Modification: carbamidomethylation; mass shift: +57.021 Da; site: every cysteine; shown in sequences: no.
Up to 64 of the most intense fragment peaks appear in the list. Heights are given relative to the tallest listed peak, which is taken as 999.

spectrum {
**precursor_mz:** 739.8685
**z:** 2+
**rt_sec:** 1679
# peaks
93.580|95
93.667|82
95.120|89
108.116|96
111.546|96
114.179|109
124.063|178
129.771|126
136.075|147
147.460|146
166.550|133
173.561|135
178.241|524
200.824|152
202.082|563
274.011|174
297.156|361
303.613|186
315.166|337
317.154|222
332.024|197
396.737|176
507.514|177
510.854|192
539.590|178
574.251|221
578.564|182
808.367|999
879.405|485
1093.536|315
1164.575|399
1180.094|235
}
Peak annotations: 808.37 y6, 202.08 b2, 879.41 y7, 1164.58 y10, 297.16 b3-H2O, 315.17 b3, 1093.54 y9, 574.25 y4, 136.08 Imm-Y
Likeliest peptide: NSIATIAPHYTM[Dioxidation]K - 85%
PTMs: dioxidation on M12; Matched intensity: 50%; Observed mass: 1477.722 Da; Residues the ladder does not order: N1-S2, T5-I6, P8-H9, Y10-K13

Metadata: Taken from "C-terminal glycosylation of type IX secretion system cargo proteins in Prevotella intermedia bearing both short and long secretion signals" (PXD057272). The sample originates from Prevotella intermedia ATCC 25611 = DSM 20706. Experimental condition: strain: ATCC 25611; medium: brain-heart infusion and tryptic soy broth with hemin, vitamin K and cysteine; time: 24 h growth. Peptides were produced with trypsin as the protease. Instrument: Orbitrap Fusion Lumos.